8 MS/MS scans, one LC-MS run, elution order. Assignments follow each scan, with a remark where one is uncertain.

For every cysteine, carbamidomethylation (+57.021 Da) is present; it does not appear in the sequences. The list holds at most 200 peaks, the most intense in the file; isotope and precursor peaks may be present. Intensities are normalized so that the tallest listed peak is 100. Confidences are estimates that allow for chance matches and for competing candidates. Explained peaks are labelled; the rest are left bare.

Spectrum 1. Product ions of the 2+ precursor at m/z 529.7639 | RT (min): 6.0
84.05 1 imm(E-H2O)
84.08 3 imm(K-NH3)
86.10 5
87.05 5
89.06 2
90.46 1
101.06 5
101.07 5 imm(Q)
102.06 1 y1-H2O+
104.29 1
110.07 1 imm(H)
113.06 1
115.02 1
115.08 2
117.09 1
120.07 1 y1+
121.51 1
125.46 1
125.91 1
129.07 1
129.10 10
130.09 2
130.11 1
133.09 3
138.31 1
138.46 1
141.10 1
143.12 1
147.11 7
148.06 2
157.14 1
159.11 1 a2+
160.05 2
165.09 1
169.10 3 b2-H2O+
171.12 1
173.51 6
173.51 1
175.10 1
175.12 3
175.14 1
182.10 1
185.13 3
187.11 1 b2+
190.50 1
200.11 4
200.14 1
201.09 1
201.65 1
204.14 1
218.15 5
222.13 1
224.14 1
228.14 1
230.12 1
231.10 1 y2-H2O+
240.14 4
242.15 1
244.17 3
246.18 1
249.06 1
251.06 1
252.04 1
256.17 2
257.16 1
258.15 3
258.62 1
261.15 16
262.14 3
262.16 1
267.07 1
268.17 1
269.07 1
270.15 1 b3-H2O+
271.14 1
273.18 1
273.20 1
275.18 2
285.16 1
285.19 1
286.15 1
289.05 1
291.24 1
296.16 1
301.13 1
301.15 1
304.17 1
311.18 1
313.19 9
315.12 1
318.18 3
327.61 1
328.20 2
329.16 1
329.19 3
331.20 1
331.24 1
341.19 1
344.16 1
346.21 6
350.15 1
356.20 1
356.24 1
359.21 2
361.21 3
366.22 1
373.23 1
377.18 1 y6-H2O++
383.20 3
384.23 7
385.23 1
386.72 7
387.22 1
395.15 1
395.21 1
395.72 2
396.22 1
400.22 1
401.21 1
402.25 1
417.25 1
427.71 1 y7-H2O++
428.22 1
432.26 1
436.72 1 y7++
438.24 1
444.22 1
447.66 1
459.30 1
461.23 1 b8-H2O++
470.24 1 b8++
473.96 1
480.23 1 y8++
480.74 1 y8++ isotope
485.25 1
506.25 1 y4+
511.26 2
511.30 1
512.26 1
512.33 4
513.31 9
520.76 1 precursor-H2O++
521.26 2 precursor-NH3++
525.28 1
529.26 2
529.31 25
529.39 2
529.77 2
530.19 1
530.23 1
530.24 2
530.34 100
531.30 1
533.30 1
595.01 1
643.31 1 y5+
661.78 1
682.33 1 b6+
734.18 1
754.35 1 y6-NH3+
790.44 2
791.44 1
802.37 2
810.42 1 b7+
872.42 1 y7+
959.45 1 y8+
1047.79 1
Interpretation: VSTQHEKET, probability 90%

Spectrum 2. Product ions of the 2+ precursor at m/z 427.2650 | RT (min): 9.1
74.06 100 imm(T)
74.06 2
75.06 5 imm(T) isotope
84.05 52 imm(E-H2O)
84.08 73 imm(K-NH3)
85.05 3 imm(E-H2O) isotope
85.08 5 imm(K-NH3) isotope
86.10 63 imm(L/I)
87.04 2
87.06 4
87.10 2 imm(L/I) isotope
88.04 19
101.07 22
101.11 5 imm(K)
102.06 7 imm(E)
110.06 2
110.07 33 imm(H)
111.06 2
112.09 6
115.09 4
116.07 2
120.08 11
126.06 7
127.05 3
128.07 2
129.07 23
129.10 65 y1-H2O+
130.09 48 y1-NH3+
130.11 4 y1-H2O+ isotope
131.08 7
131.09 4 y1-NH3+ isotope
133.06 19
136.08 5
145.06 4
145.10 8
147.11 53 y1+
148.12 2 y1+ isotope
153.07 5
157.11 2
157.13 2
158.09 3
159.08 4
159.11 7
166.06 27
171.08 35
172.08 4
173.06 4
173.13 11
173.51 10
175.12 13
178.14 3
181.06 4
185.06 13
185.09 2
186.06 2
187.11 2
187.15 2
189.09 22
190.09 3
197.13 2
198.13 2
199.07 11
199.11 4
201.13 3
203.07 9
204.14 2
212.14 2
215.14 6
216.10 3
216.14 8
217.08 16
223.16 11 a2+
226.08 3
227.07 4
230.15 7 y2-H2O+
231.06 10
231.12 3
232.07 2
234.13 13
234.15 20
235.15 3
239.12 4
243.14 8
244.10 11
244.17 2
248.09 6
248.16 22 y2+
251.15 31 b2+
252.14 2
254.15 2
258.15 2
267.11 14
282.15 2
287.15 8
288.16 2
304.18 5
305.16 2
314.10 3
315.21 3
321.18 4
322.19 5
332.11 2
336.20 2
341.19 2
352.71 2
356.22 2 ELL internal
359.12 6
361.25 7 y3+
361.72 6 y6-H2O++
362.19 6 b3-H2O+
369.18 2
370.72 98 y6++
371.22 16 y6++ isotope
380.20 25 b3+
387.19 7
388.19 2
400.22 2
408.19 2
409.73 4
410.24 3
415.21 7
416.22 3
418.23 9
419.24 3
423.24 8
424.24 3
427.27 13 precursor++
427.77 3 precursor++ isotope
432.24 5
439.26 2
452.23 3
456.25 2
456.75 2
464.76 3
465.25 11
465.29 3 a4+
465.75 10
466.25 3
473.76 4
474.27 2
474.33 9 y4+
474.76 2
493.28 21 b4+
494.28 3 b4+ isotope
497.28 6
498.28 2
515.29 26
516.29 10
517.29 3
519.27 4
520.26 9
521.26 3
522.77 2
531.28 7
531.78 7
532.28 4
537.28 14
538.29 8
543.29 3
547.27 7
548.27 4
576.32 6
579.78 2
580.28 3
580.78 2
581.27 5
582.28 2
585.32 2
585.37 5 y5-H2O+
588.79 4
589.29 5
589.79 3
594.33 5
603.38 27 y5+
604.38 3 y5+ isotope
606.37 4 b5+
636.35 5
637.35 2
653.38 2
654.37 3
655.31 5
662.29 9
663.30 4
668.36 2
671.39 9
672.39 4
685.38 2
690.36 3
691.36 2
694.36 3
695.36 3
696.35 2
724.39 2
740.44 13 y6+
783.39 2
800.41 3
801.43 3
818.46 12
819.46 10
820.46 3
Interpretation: IHELLTK, probability 99%

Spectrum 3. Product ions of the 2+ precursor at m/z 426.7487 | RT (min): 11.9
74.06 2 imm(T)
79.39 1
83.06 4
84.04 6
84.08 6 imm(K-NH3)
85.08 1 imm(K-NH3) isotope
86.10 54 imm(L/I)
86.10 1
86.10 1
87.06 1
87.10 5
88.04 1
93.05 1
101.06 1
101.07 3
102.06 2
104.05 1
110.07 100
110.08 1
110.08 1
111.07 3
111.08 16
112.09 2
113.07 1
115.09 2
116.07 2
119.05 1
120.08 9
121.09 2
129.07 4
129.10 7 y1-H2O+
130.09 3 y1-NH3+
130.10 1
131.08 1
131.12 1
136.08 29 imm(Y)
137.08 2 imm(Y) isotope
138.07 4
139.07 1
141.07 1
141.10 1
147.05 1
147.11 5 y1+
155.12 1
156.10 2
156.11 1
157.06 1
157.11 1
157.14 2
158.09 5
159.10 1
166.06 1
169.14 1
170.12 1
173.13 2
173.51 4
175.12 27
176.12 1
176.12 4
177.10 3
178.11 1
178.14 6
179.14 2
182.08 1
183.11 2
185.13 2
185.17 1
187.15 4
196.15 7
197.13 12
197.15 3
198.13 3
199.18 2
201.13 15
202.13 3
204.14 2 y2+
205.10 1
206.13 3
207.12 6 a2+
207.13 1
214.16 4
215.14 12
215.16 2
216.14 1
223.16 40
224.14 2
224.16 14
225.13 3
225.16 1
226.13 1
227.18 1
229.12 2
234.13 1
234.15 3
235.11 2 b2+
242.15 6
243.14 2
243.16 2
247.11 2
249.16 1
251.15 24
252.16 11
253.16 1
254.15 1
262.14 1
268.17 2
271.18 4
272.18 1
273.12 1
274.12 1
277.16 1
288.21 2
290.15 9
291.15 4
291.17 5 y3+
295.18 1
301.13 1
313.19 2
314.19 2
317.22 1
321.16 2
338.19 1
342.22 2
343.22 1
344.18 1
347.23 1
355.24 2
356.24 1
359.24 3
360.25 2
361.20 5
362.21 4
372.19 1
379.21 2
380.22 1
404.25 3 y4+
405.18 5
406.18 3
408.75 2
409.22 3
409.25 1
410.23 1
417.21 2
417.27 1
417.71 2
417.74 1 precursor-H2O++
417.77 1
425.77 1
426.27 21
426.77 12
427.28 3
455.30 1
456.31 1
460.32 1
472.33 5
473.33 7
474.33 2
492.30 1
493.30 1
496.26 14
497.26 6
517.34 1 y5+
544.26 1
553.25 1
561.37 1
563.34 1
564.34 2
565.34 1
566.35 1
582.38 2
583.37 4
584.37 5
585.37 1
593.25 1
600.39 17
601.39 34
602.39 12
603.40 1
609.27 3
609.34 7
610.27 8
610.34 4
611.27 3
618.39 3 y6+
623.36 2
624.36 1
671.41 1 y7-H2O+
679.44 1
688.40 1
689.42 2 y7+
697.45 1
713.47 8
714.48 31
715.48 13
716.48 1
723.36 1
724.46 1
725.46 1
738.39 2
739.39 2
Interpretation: YATLISGK, probability 99%

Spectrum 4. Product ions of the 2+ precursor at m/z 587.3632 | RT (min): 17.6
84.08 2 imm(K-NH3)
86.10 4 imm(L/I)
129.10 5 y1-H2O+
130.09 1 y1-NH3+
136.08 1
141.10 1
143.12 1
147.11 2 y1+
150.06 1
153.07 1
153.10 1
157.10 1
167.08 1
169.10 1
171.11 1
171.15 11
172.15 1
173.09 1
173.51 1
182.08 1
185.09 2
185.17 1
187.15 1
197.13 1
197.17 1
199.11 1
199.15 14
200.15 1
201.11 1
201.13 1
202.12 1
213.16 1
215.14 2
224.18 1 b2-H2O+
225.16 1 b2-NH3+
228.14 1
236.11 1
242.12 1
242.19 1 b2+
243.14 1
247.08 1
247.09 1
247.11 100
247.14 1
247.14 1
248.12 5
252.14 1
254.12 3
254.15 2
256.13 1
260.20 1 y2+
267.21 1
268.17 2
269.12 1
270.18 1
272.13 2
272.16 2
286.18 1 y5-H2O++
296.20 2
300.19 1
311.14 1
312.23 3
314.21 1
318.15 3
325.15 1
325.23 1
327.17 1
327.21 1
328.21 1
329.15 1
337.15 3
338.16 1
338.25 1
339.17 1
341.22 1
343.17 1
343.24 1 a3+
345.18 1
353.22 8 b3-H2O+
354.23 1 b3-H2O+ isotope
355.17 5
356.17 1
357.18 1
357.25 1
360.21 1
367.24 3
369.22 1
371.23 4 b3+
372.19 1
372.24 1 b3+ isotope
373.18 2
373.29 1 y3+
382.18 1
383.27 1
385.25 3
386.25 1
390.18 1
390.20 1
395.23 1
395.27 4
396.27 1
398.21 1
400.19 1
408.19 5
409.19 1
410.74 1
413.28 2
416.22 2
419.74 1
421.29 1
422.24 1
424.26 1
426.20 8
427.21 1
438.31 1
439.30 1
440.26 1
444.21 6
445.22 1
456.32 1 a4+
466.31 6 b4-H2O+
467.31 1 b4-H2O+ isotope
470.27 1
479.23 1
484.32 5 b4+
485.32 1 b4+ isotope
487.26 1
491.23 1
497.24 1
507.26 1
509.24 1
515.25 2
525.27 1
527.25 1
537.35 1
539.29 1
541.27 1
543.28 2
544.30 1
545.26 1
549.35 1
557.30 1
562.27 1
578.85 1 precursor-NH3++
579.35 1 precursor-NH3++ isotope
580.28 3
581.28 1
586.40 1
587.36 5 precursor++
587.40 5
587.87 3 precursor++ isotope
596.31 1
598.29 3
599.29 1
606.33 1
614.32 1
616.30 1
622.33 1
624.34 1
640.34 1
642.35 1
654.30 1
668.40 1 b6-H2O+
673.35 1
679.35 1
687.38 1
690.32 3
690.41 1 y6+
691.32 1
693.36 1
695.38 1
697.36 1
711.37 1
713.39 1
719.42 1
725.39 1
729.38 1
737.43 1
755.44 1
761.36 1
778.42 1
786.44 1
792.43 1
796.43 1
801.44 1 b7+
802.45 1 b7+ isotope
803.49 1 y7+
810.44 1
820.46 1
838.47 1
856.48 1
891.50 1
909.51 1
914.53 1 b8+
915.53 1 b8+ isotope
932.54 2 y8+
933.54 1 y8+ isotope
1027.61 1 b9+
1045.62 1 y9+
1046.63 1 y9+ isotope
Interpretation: KLEITTDLIK, probability 90%

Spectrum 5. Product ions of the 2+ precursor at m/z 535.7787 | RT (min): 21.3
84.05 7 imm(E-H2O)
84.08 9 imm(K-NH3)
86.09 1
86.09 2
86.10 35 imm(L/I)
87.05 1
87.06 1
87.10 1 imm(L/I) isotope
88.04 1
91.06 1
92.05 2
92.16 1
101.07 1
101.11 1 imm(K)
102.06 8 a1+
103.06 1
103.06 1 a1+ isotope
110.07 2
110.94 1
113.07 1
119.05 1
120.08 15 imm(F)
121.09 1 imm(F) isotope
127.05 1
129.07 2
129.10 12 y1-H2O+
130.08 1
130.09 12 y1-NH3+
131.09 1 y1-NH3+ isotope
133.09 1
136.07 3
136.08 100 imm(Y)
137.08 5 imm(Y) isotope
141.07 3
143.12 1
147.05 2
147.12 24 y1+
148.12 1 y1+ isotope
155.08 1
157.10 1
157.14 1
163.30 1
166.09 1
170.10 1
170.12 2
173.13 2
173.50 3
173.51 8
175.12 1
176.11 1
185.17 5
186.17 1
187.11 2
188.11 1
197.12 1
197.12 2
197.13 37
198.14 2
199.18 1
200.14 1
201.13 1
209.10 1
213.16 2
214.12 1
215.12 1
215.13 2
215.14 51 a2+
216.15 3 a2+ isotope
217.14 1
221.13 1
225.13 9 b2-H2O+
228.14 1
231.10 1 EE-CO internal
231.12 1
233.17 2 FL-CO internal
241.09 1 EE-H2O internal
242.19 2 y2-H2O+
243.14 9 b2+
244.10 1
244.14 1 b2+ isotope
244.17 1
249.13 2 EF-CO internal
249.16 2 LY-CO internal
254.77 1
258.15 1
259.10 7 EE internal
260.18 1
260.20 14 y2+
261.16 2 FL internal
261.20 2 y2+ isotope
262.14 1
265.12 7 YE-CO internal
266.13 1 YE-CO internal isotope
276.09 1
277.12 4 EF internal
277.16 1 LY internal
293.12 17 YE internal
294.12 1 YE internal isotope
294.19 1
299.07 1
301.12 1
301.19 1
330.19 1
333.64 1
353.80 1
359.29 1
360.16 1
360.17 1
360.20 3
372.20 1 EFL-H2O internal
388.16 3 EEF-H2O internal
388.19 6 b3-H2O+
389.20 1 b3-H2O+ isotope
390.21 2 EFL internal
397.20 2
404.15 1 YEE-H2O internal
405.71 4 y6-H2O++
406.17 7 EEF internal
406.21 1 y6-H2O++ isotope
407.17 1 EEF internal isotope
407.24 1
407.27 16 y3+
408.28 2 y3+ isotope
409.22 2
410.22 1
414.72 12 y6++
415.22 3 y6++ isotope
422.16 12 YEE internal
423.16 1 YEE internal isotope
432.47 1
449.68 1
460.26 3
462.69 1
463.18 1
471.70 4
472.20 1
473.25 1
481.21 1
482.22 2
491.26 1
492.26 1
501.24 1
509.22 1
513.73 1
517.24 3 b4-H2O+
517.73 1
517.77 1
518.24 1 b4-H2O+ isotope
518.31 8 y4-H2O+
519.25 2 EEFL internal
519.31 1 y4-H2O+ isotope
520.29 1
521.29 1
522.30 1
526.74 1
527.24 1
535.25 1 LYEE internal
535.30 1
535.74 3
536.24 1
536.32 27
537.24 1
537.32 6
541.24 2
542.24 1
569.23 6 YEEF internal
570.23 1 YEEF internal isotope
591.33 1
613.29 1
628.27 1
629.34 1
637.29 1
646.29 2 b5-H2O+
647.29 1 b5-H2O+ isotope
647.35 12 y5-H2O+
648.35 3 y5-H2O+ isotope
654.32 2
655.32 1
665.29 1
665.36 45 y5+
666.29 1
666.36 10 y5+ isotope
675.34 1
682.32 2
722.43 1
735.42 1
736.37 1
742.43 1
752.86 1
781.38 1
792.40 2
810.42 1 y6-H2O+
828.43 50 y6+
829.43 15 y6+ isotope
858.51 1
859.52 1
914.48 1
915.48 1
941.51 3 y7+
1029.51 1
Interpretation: ELYEEFLK, probability 99%

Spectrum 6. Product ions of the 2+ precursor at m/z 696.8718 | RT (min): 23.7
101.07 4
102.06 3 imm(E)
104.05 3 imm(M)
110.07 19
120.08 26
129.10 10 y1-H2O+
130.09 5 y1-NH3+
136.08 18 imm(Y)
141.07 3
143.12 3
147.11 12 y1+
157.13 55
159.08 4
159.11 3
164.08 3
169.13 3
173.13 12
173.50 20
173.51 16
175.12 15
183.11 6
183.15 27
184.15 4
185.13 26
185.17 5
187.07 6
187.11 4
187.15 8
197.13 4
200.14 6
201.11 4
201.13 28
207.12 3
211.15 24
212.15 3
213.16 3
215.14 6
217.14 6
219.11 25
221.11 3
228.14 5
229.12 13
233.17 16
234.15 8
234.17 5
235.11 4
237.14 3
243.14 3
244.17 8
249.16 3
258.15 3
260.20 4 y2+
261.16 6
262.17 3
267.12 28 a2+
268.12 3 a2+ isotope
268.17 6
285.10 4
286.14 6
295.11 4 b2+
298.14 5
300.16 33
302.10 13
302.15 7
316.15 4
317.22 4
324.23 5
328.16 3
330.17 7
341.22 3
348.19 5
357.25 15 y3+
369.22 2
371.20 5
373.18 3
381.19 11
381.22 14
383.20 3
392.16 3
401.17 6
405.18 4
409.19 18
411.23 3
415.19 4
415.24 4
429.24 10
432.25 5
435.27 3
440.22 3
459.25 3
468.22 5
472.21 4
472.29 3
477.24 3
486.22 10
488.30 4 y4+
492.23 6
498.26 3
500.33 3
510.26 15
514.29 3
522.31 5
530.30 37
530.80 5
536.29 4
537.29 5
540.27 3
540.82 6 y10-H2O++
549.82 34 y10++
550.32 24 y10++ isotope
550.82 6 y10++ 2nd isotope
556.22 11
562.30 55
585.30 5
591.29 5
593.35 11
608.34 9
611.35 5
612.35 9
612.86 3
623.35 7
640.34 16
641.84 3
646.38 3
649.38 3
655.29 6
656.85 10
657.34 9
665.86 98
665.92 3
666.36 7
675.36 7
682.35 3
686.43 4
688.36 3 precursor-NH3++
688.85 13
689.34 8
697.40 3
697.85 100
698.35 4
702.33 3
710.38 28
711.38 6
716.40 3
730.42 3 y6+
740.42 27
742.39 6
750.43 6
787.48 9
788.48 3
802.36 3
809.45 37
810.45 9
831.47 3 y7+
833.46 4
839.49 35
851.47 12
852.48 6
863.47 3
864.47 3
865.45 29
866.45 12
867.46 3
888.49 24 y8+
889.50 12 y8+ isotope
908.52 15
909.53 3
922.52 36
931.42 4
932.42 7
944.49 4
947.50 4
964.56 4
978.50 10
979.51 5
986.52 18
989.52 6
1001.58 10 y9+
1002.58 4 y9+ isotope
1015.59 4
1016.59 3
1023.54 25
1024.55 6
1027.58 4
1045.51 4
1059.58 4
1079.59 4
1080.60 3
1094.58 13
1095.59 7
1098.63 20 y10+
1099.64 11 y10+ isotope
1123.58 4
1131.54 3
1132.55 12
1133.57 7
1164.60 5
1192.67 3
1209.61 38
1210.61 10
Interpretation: YMPLGTEIMPLK, probability 90%

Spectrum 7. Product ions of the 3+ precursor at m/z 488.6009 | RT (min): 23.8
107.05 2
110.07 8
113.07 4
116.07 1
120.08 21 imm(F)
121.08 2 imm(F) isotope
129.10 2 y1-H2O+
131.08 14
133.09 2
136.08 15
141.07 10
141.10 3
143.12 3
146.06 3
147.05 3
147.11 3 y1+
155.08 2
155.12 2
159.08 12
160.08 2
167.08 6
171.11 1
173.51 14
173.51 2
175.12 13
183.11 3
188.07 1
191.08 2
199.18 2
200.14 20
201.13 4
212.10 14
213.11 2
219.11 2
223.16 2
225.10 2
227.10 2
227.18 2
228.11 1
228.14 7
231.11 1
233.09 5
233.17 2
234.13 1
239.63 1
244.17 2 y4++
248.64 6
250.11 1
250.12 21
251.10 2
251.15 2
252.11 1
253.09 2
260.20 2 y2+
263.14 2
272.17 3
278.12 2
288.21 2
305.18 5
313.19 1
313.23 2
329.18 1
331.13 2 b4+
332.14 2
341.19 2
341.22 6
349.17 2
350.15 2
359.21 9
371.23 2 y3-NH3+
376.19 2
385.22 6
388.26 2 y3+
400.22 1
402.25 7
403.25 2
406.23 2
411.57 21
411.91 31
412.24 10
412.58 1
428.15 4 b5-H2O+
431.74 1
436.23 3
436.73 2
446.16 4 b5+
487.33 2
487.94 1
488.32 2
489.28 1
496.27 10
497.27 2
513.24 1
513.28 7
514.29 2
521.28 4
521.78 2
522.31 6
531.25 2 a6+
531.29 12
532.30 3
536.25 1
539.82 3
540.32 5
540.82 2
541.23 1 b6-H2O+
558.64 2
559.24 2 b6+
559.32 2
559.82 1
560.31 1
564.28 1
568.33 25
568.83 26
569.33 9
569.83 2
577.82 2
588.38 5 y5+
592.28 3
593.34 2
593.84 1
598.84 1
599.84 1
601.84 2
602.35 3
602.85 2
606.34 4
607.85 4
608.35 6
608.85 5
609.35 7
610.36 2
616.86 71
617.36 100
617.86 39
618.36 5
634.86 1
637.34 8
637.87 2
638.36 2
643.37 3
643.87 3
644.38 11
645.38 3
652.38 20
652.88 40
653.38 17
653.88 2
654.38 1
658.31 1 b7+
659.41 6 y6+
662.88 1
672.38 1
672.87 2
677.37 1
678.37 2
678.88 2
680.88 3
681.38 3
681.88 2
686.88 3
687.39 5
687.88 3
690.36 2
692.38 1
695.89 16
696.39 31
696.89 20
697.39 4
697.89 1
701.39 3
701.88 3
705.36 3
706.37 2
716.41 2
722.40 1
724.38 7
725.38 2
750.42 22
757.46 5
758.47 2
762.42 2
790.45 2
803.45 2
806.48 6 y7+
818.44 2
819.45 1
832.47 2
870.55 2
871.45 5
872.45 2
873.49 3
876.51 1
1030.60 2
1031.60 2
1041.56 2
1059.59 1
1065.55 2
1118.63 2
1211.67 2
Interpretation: SGADDIVFATVQLK, probability 90%

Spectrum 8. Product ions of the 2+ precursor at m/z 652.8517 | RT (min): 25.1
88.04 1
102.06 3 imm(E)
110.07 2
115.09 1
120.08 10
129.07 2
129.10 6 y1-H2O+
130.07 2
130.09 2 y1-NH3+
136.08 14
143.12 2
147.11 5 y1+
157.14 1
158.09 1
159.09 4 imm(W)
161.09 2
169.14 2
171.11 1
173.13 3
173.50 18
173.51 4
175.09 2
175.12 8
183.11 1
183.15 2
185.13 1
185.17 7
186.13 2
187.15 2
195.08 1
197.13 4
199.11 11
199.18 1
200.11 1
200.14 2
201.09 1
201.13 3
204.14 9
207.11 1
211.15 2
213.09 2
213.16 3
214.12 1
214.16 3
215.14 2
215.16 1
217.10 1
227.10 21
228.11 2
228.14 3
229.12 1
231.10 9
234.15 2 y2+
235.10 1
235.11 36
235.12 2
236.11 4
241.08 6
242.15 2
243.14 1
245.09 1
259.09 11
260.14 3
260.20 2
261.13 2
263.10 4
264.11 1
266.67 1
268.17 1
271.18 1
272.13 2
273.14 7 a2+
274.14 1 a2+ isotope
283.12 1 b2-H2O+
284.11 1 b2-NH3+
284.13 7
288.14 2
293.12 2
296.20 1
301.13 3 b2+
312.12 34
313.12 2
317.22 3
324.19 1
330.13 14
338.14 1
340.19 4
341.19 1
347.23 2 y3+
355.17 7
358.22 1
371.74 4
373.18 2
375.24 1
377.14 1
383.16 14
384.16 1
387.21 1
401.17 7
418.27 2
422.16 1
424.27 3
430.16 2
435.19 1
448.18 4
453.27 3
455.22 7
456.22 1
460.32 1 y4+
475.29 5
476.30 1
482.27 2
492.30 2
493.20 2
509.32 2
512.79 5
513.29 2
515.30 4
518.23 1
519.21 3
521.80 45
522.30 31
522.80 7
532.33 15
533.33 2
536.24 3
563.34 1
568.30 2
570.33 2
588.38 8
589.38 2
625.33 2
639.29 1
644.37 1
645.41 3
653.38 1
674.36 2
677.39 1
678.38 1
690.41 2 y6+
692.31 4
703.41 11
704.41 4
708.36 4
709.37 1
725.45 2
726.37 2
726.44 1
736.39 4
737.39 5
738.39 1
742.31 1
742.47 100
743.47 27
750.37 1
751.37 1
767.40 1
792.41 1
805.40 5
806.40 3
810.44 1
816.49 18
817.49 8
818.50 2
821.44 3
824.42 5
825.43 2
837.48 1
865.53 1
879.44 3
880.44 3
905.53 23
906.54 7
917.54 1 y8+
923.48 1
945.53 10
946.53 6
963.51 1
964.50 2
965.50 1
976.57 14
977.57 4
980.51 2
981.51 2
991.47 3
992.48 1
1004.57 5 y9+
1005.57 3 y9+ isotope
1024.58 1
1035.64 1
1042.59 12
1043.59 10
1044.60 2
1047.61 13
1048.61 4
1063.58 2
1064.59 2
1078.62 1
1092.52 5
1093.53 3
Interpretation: NWSNLTEILSK, probability 55% or another sequence or form, probability 45%

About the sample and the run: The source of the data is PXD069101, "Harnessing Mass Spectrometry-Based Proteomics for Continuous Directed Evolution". Sample origin: Saccharomyces cerevisiae. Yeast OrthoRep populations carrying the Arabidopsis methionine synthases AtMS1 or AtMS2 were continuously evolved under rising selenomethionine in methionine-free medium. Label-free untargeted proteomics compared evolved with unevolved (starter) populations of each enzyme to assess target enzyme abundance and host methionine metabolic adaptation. Conditions of this sample: method: nano C18 LC, Orbitrap Fusion DDA, label-free. Digest: trypsin. Frag. method: HCD.